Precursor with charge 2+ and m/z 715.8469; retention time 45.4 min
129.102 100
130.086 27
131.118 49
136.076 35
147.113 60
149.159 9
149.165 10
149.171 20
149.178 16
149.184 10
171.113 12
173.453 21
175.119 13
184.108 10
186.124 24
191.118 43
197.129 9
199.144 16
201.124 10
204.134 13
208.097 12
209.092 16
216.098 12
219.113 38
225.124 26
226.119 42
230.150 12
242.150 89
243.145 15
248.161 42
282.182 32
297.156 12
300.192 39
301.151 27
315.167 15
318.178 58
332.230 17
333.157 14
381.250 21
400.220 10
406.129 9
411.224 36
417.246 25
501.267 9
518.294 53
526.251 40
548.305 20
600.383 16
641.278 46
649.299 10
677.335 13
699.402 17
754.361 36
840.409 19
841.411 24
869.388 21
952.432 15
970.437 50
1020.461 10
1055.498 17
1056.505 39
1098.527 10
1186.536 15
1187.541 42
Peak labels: y(1) +K at 147.113, y(2) +T at 248.161, y(3) +Y at 411.224, y(4) +D at 526.251, y(5) +N(deam) at 641.278, y(6) +L at 754.361, y(7) +D at 869.388, y(8) +T at 970.437, y(9) +K at 1098.527, b(2) +FA at 219.113, b(3) +N at 333.157, b(9) at 1020.461, y(1)-H2O at 129.102, y(1)-NH3 at 130.086, y(2)-H2O at 230.150, y(8)-H2O at 952.432, a(2) at 191.118, Imm-Y at 136.076
Peptide call: FANKTDLN(deam)DYTK (prob. 0.99)
Mods: deamidation on N8; Theoretical neutral mass: 1429.6725 Da; Mass error: +4.7 ppm; Explained intensity: 38%; Bonds covered: 10 of 11; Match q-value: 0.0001; Protein: Hep/Hag repeat protein (HMPREF0397_0351, D5RAW6); Location: 310-321; Observed mass: 1429.679 Da

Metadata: Sample source (organism): Fusobacterium nucleatum subsp. nucleatum ATCC 23726. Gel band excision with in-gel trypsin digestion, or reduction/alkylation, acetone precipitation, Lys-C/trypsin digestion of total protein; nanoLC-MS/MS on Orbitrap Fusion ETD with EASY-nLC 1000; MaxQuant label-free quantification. The proteins had been digested by trypsin. Data were collected with HCD fragmentation on Orbitrap Fusion.